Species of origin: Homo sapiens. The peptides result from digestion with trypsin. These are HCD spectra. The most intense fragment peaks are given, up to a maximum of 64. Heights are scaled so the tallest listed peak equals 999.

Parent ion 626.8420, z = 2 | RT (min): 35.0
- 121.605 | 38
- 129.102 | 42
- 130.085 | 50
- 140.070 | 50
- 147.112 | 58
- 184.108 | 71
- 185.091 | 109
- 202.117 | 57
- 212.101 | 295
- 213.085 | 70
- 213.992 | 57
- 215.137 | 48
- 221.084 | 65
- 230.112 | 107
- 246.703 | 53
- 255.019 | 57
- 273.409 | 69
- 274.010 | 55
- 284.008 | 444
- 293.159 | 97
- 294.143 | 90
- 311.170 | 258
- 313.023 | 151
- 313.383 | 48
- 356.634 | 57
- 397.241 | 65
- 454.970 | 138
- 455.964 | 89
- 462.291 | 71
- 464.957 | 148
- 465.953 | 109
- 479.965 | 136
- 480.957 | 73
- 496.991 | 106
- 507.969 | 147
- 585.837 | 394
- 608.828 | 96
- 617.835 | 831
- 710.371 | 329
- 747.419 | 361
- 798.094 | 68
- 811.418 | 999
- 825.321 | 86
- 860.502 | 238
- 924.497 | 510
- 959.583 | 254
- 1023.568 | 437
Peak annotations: 147.112 y1+ +K, 462.291 y4+ +TTL, 710.371 y6+ +TM(ox), 811.418 y7+ +T, 924.497 y8+ +I, 1023.568 y9+ +V, 230.112 b2+ +QT, 129.102 y1-H2O+, 130.085 y1-NH3+, 747.419 y7-CH4SO+, 860.502 y8-CH4SO+, 212.101 b2-H2O+, 213.085 b2-NH3+, 311.170 b3-H2O+, 202.117 a2+, 617.835 parent-H2O++, 215.137 internal IT
Peptide matches:
#1 QTVITTM(ox)TTLK (0.99)
Elemental formula: C53H97N13O19S; Calculated monoisotopic mass: 1251.6744 Da; Mass error: -4.0 ppm; Protein: BBSome complex member BBS1 (BBS1, Q8NFJ9); Position in protein: 197-207; Protein's organism: Homo sapiens; Precursor neutral mass: 1251.669 Da; Residues the ladder does not order: Q1-T2, T6-M7, T8-L10